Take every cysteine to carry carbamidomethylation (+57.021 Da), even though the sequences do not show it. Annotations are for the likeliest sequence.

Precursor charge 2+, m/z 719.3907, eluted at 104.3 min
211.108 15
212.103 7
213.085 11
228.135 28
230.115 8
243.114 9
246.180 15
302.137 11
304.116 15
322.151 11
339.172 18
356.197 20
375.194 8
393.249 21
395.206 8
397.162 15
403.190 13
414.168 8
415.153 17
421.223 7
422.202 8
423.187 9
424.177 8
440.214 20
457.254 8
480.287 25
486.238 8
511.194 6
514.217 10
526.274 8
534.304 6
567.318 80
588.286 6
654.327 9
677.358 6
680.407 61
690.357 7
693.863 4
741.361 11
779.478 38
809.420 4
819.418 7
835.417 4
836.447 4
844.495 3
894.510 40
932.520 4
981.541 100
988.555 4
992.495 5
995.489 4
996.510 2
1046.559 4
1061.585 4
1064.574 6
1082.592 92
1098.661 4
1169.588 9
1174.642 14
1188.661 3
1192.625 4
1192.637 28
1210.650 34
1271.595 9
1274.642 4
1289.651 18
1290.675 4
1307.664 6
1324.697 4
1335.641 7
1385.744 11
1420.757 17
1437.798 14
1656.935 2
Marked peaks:
211.108	b2-17
228.135	b2
230.115	int. QT
243.114	int. NQ
246.180	y2
302.137	int. SDV
304.116	int. TSD
339.172	b3-17
356.197	b3
393.249	y3
403.190	int. TSDV
440.214	b4-17
457.254	b4
480.287	y4
526.274	b5-18
567.318	y5
654.327	y12-17(2+)
680.407	y6
741.361	b7-17
779.478	y7
894.510	y8
981.541	y9
1064.574	y10-18
1082.592	y10
1192.625	y11-18
1210.650	y11
1274.642	b12-17
1307.664	y12-17
1324.697	y12
ID: LNQTSDVISSFVK
Est. probability: 0.99
Also possible: n/a
Mods: none
Molecular formula: C63H104N16O22
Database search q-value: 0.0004
Residues the ladder does not order: V12-K13

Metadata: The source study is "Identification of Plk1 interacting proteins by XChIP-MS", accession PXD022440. Sampled organism(s): Xenopus laevis. Sample conditions: material: chromatin immunoprecipitate from sperm nuclei replicated in egg extract; extract: formaldehyde cross-linked chromatin immunoprecipitation, in-gel tryptic digest. Peptides were generated by digestion with trypsin. MS/MS acquired on TripleTOF 4600.